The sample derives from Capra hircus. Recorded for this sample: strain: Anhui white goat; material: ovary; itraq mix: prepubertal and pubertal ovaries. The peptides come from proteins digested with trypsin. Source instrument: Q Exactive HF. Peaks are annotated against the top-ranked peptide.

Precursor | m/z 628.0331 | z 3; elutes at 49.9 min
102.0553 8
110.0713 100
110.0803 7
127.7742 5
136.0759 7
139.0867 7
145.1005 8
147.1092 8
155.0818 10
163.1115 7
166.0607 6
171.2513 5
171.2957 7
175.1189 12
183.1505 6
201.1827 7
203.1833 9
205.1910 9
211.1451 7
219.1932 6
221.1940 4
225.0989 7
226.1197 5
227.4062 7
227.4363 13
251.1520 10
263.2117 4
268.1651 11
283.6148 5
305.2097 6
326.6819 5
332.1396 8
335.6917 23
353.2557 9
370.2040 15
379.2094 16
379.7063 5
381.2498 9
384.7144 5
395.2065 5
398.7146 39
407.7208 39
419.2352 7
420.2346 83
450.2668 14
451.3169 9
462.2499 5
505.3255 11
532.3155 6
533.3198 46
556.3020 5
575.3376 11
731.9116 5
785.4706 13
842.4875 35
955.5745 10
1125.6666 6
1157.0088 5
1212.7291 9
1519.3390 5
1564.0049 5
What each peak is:
| m/z | ion |
|---|---|
| 175.1189 | y(1) +R |
| 462.2499 | y(3) +IC(pam) |
| 575.3376 | y(4) +L |
| 785.4706 | y(6) +PL |
| 842.4875 | y(7) +G |
| 955.5745 | y(8) +I |
| 1125.6666 | y(10) +GL |
| 1212.7291 | y(11) +S |
| 420.2346 | b(1) +(itraq8)-D |
| 533.3198 | b(2) +I |
| 335.6917 | b(3)++ +H |
| 379.2094 | b(4)++ +S |
| 407.7208 | b(5)++ +G |
| 332.1396 | y(2)-NH3 |
| 370.2040 | b(4)-H2O++ |
| 398.7146 | b(5)-H2O++ |
| 505.3255 | a(2) |
| 155.0818 | internal-GP |
| 183.1505 | internal-PL-CO |
| 211.1451 | internal-PL |
| 225.0989 | internal-HS |
| 251.1520 | internal-IH |
| 268.1651 | internal-IGP |
| 381.2498 | internal-LIGP |
| 110.0713 | Imm-H |
| 305.2097 | tag ion |
Assignment: (itraq8)-DIHSGLIGPLLIC(pam)R (75%)